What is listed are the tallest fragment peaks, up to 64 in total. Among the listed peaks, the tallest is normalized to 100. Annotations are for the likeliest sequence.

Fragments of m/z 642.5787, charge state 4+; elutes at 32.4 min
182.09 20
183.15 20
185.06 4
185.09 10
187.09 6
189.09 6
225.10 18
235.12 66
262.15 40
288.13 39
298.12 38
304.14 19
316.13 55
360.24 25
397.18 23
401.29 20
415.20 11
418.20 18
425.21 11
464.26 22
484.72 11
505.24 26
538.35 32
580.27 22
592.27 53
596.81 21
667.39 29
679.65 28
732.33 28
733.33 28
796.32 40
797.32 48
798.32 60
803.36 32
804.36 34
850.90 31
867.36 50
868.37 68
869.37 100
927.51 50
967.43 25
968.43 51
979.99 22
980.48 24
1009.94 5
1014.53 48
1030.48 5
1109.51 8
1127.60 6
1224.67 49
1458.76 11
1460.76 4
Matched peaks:
y3: 401.29
y4: 538.35
y5: 667.39
y7: 927.51
y7 2+: 464.26
y8: 1014.53
y9: 1127.60
y10: 1224.67
y12: 1458.76
y16 2+: 979.99
b2: 185.09
b8 2+: 418.20
b10: 1109.51
b3-H2O: 304.14
internal HSTV: 425.21
Putative peptide: SPHSTVPEHHPHPISPYEHLLR
Posterior probability: 99%
Calculated monoisotopic mass: 2566.2829 Da; Error: +1.1 ppm; Bond coverage: 11 of 21; Neutral mass: 2566.286 Da

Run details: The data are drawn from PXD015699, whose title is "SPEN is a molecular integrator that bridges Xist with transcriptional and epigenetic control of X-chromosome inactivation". Source species: Mus musculus. The sample: material: nuclear extract; extract: GFP-trap immunoprecipitate. Proteins were proteolysed with trypsin. How were the spectra acquired? On Q Exactive HF-X, using HCD.